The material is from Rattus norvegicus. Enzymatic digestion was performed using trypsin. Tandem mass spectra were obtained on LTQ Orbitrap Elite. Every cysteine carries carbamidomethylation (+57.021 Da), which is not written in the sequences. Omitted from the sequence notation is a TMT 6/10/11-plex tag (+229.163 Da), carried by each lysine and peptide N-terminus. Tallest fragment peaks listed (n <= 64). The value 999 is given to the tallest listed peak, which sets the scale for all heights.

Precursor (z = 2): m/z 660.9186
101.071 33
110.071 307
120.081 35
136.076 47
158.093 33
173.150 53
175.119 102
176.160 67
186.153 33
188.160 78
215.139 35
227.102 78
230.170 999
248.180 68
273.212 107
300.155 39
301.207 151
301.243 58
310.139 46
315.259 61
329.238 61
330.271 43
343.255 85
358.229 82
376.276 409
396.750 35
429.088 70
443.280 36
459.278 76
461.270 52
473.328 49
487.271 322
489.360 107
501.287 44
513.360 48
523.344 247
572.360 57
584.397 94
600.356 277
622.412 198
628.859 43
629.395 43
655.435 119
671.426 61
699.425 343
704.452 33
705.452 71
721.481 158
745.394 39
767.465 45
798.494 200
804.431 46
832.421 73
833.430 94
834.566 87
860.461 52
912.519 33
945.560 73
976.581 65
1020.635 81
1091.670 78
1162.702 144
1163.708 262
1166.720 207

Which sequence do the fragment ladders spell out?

With m/z 660.9186 and charge 2+, the precursor has a neutral mass of 1319.823 Da.

y ions: C-terminus first, starting mass water plus a proton (19.018):
y1 376.276: +357.258 = K(+229.16)
y2 523.344: +147.068 = F
y3 622.412: +99.068 = V
y4 721.481: +99.069 = V
y5 834.566: +113.085 = L/I
y(n) 1020.635: +186.069 = possibly W, or A + D, or E + G (order not shown)
Interval from the last y ion to the full peptide (MH+): 300.19 = A with the terminal +229.16

From a start of one proton (1.007), the b ions read from the N-terminal end:
b1 301.207: +300.200 = A with the terminal +229.16
b2 358.229: +57.022 = G
b3 487.271: +129.042 = E
b4 600.356: +113.085 = L/I
b5 699.425: +99.069 = V
b6 798.494: +99.069 = V
b7 945.560: +147.066 = F
Gap from the last b ion to MH+ - H2O: 357.26 = K(+229.16)

With a calculated mass of 1319.822 Da, AGEIVVFK is the matched peptide. The steps do not tell L from I, so the letters chosen there are not shown by the ladders.

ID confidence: 99%
Identified fragments: tag ion = 230.17 | y1 = 376.28 | b5 = 699.43 | b3 = 487.27 | b4 = 600.36 | y2 = 523.34 | b6 = 798.49 | y3 = 622.41 | y4 = 721.48 | b1 = 301.21 | a1 = 273.21 | y5 = 834.57 | b2 = 358.23 | y7 = 1020.64 | a3 = 459.28 | b7 = 945.56 | a5 = 671.43 | a4 = 572.36 | int(GEI) = 300.16 | immonium F = 120.08 | y4-NH3 = 704.45